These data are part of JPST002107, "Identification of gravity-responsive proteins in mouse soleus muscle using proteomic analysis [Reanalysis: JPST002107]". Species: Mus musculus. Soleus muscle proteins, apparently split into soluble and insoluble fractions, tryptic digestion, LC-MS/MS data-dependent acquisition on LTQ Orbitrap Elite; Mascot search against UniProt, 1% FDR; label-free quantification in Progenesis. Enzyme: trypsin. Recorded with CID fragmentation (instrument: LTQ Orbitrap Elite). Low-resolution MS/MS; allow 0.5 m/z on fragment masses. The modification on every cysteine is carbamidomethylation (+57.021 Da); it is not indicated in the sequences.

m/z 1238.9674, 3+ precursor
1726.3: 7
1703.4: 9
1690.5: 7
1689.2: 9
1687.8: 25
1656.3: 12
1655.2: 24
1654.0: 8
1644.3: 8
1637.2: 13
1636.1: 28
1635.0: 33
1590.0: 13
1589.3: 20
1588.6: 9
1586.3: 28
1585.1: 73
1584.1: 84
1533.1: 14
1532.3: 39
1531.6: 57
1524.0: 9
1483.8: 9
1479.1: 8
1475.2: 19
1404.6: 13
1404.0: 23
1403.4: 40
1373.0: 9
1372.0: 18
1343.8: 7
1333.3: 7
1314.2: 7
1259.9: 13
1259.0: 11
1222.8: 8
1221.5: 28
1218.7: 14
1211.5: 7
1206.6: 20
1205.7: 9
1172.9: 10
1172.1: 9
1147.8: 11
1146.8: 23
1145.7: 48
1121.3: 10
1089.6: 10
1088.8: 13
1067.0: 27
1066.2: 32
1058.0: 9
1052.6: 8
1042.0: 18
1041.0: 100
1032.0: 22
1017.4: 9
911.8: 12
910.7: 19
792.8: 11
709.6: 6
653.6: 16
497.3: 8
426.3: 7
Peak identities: none made
Peptide matches: unassigned
Observed mass: 3713.880 Da